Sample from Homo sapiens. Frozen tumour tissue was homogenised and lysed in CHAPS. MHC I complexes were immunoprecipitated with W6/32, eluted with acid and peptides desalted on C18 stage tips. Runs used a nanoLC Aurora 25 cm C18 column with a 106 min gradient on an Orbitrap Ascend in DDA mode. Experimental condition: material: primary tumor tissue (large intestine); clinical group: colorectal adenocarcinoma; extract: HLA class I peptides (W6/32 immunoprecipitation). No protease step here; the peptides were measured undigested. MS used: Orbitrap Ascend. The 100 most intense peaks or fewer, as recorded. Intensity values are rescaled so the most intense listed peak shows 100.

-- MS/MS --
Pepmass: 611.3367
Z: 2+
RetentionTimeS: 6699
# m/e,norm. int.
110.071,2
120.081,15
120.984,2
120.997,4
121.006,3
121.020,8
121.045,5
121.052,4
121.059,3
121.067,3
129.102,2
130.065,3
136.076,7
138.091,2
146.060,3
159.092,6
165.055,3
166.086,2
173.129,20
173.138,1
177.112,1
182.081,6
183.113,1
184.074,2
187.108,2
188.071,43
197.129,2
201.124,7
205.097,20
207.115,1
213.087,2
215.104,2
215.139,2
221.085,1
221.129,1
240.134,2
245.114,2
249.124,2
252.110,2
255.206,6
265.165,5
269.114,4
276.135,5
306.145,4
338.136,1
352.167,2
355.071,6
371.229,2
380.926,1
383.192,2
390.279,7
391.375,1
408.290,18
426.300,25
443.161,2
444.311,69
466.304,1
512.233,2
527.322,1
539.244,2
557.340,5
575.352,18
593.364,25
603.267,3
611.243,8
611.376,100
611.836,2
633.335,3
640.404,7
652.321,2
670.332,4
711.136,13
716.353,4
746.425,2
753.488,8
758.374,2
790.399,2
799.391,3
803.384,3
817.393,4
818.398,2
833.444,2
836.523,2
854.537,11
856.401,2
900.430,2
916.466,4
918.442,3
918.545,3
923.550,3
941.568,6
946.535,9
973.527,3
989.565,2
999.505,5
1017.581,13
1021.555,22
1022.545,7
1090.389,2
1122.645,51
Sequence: TVFERISLAW
How sure: very high, 99%
Other candidates: none close
Modified residues: none | Molecular formula: C58H88N14O15 | Error: +2.9 ppm | Matched intensity: 17% | Bond coverage: 6 of 9 | Protein: GATOR2 complex protein MIOS (MIOS, Q9NXC5) | Location: 351-360
Fragment assignments: 205.10 (y1), 276.14 (y2), 1021.56 (y8), 201.12 (b2), 633.34 (b5), 746.43 (b6), 833.44 (b7), 946.54 (b8), 1017.58 (b9), 183.11 (b2-H2O), 173.13 (a2), 918.55 (a8), 120.08 (imm. F), 159.09 (imm. W)